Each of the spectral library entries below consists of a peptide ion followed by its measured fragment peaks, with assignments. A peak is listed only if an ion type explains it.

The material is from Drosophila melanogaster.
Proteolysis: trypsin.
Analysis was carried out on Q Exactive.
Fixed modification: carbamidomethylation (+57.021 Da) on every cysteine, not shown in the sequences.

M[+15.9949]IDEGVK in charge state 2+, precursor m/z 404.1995
(129.10, 55) "y1-H2O"
(130.09, 52) "y1-NH3"
(147.11, 66) "y1"
(197.13, 6) "b2-CH4SO"
(233.13, 69) "a2"
(246.18, 5) "y2"
(261.13, 6) "b2"
(302.10, 29) "int(DEG)"
(303.21, 23) "y3"
(312.15, 12) "b3-CH4SO"
(401.17, 7) "int(DEGV)"
(414.23, 19) "y4-H2O"
(432.24, 35) "y4"
(498.22, 15) "b5-CH4SO"
(530.25, 7) "y5-NH3"
(547.27, 100) "y5"
(597.29, 18) "b6-CH4SO"
(660.36, 27) "y6"
Certainty: very high, 99%

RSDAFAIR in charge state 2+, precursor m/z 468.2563
(112.09, 9) "imm(R-NH3)"
(120.08, 30) "imm(F)"
(157.11, 7) "y1-H2O"
(158.09, 21) "y1-NH3"
(175.12, 100) "y1"
(271.18, 8) "y2-NH3"
(342.14, 6) "b3-NH3"
(359.17, 40) "b3"
(430.21, 6) "b4"
(459.75, 55) "precursor-NH3++"
(560.24, 8) "b5-NH3"
(577.27, 11) "b5"
(577.34, 50) "y5"
(620.32, 15) "a6"
(648.31, 49) "b6"
(779.40, 11) "y7"
Certainty: very high, 99%

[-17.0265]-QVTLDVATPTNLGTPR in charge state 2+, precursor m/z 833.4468
(175.12, 4) "y1"
(183.11, 3) "a2"
(187.14, 8) "int(TL-CO)"
(197.13, 3) "int(TL-H2O)"
(201.12, 5) "int(VT)"
(215.14, 8) "int(TL)"
(229.12, 12) "int(LD)"
(272.17, 15) "y2"
(294.14, 4) "b3-H2O"
(312.15, 24) "b3"
(330.17, 50) "int(TLD)"
(373.22, 3) "y3"
(397.24, 11) "a4"
(407.23, 12) "b4-H2O"
(425.24, 18) "b4"
(430.24, 8) "y4"
(540.27, 62) "b5"
(611.34, 3) "a6"
(639.33, 20) "b6"
(710.37, 7) "b7"
(855.47, 100) "y8"
(956.51, 50) "y9"
(1009.55, 11) "y10-H2O"
(1010.53, 5) "y10-NH3"
(1027.55, 77) "y10"
(1126.62, 9) "y11"
(1241.64, 16) "y12"
Certainty: very high, 99%

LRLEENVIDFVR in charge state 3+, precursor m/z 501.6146
(120.08, 24) "imm(F)"
(175.12, 17) "y1"
(201.12, 55) "int(ID-CO)"
(229.12, 13) "int(ID)"
(421.25, 23) "y3"
(536.28, 84) "y4"
(641.36, 37) "b5"
(649.37, 74) "y5"
(755.41, 100) "b6"
Certainty: very high, 99%

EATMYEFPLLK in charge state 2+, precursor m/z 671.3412
(104.05, 9) "imm(M)"
(120.08, 24) "imm(F)"
(129.10, 10) "y1-H2O"
(130.09, 11) "y1-NH3"
(136.08, 30) "imm(Y)"
(147.11, 14) "y1"
(173.09, 23) "a2"
(183.08, 10) "b2-H2O"
(183.15, 6) "int(PL-CO)"
(201.09, 16) "b2"
(205.10, 14) "int(TM-CO)"
(211.14, 13) "int(PL)"
(233.10, 5) "int(TM)"
(260.20, 14) "y2"
(265.12, 3) "int(YE-CO)"
(284.12, 36) "b3-H2O"
(293.11, 11) "int(YE)"
(302.13, 13) "b3"
(324.23, 9) "int(PLL)"
(358.21, 4) "int(FPL)"
(373.28, 3) "y3"
(415.16, 7) "b4-H2O"
(424.15, 3) "int(MYE)"
(440.18, 5) "int(YEF)"
(470.33, 68) "y4"
(617.40, 37) "y5"
(728.43, 4) "y6-H2O"
(746.45, 42) "y6"
(909.51, 100) "y7"
(1040.55, 16) "y8"
Certainty: very high, 99%